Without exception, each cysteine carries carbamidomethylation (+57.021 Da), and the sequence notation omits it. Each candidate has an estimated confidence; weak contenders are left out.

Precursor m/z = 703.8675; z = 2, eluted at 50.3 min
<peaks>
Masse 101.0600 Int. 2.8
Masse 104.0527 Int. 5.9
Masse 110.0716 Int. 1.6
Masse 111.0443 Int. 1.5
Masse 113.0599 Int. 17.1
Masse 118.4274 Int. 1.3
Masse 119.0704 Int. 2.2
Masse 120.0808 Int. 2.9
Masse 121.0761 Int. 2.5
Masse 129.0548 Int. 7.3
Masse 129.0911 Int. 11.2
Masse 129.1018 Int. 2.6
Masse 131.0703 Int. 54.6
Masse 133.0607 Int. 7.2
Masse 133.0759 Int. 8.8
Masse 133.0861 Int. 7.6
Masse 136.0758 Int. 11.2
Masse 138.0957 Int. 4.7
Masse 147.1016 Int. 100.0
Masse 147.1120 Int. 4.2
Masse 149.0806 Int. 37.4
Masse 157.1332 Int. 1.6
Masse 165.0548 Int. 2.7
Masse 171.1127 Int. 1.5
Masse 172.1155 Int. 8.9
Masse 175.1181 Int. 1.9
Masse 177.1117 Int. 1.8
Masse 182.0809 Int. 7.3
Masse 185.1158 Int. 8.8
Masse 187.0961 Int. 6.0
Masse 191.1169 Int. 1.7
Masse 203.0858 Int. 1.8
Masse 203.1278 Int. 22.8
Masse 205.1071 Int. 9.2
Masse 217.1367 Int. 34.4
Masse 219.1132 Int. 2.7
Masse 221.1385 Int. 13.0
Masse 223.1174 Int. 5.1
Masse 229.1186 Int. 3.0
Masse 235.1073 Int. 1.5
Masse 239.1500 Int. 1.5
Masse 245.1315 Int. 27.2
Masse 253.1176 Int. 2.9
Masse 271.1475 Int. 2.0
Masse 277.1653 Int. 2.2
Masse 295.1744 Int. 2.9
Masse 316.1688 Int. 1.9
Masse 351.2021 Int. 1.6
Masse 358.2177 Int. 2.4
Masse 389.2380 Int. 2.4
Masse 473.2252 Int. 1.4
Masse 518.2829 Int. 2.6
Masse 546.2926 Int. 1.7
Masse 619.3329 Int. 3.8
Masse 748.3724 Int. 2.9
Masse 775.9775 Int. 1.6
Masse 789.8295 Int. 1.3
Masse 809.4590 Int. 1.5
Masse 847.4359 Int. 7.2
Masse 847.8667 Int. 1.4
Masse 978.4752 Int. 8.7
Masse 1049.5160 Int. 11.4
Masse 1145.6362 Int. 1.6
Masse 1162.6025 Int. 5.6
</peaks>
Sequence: MLIAMVETELEK
Estimated confidence: 99%
Next best: none close
Formula: C61H107N13O20S2; Intensity explained: 24%; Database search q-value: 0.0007; From protein: Pyrophosphate--fructose 6-phosphate 1-phosphotransferase subunit beta (PFP-BETA, A3BA88); Residues: 409-420; Stretches of unproven order: M1-L2, L10-E11
Annotated peaks: M immonium 104.05, y1-H2O 129.10, y1 147.11, a2 217.14, b2 245.13, internal-IAM 316.17, b3 358.22, y3 389.24, internal-ETEL 473.23, y4 518.28, y5 619.33, y6 748.37, y7 847.44, y8 978.48, y9 1049.52, y10 1162.60

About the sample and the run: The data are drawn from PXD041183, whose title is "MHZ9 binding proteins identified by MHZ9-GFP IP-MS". The biological material was derived from Oryza sativa. Experimental condition: material: etiolated seedlings; treatment: ethylene; dose: 10 μL/L; time: 8 h ethylene, 2-day-old seedlings; extract: GFP-Trap immunoprecipitation. Protease for the digest: trypsin. Data acquired on Q Exactive.